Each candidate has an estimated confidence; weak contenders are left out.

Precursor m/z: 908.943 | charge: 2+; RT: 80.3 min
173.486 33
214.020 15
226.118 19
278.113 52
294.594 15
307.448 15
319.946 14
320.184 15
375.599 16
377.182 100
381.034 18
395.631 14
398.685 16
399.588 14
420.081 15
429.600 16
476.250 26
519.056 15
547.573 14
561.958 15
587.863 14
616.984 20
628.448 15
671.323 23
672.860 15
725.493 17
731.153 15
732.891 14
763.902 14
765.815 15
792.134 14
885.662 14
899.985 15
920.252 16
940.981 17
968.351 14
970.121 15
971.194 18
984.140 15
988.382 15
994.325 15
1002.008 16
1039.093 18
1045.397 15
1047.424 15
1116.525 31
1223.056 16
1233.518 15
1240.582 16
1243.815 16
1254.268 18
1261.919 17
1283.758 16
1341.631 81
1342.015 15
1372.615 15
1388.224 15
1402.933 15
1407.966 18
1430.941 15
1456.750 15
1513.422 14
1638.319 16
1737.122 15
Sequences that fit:
- YNVVPQPGSPEEEMLK - good
Calculated mass: 1815.8713 Da | Matched intensity: 25% | Backbone bonds with an ion: 4 of 15 | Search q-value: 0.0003 | Source protein: Coproporphyrinogen III oxidase isoform CPX2 (CPX2, Q4U0V8) | Species: Chlamydomonas reinhardtii | Precursor neutral mass: 1815.871 Da | Residues whose order the peaks leave open: Y1-N2, P5-Q6, P7-K16
Fragment annotation: 1116.525 is y10; 1341.631 is y12; 671.323 is y12++; 278.113 is b2; 377.182 is b3; 476.250 is b4

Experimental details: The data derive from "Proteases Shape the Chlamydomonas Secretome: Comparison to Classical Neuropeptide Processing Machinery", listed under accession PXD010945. Source species: Chlamydomonas reinhardtii. The sample: material: soluble secretome of mating gametes; extract: SDS-PAGE gel slice, tryptic digest. Enzyme: trypsin. The measurements were made on Orbitrap Fusion.